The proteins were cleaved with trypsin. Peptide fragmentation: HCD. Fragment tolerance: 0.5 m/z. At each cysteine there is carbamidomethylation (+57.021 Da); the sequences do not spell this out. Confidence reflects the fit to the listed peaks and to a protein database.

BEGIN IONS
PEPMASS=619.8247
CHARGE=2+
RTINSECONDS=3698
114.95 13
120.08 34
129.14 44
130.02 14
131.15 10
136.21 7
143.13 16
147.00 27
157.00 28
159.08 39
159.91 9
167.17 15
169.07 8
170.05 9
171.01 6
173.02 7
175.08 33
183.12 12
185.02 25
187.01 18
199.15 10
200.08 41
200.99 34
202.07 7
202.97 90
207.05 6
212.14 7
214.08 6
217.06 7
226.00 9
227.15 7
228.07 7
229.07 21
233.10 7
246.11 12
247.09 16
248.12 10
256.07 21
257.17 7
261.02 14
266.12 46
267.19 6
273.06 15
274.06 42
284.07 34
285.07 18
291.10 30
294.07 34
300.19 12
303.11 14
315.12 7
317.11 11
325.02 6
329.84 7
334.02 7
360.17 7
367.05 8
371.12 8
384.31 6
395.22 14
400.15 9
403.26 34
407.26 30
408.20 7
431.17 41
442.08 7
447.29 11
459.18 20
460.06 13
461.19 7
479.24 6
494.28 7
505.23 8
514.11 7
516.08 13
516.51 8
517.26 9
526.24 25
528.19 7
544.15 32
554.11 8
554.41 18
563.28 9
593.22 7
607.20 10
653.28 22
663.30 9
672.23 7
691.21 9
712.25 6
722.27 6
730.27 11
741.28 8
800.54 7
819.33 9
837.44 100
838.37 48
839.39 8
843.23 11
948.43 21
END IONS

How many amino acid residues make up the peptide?
Length: 11 residues.

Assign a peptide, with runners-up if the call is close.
{"SDAQPSVFLFK": "99%"}

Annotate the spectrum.
147.00 is y1, 294.07 is y2, 407.26 is y3, 554.11 is y4, 653.28 is y5, 837.44 is y7, 202.97 is b2, 274.06 is b3, 722.27 is y6-H2O, 948.43 is y8-NH3, 185.02 is b2-H2O, 256.07 is b3-H2O, 175.08 is a2, 246.11 is a3, 120.08 is imm F, 408.20 is y3 M+1, 838.37 is y7 M+1

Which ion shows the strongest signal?
It is y7 at m/z 837.44: the last 7 residues (PSVFLFK), charge 1+.

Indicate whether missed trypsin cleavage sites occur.
None present.